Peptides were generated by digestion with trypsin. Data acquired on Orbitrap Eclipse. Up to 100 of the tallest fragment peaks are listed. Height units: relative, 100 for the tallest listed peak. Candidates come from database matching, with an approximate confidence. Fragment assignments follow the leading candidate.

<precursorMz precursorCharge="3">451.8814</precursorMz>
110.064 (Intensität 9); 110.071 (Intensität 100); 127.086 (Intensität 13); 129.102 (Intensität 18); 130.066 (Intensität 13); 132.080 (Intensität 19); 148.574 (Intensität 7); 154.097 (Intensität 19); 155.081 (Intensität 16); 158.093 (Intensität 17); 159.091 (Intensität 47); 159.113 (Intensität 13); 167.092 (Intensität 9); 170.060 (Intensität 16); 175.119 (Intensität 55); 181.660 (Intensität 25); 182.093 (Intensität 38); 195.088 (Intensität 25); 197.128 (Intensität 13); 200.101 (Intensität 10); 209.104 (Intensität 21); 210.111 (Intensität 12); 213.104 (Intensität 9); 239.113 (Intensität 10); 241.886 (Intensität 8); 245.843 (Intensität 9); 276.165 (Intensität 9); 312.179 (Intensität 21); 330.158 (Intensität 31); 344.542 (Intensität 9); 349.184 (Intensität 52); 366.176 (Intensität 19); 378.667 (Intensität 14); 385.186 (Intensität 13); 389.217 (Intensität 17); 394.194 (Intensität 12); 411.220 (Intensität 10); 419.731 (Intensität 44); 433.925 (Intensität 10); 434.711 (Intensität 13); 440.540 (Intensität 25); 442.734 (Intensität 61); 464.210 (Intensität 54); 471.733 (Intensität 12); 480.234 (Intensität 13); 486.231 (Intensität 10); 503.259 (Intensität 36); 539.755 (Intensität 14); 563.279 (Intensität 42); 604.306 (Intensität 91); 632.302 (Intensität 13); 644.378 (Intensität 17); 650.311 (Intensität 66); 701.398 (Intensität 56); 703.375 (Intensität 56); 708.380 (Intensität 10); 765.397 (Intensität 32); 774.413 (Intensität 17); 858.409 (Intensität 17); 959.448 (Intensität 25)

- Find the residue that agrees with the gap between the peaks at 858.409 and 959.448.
  The separation is 101.039, consistent with threonine (T) at residue mass 101.048.

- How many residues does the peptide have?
  12 residues in total.

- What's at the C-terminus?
  Arginine, symbol R.

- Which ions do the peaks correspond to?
  175.119: y1 | 349.184: y3 | 464.210: y4 | 563.279: y5 | 650.311: y6 | 394.194: y7++ | 858.409: y8 | 959.448: y9 | 480.234: y9++ | 366.176: y10+++ | 158.093: y1-NH3 | 632.302: y6-H2O | 385.186: y7-H2O++ | 539.755: y10-H2O++ | 110.071: immonium H | 159.091: immonium W

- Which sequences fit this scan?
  {"WAHTAHSVDSSR": "99%"}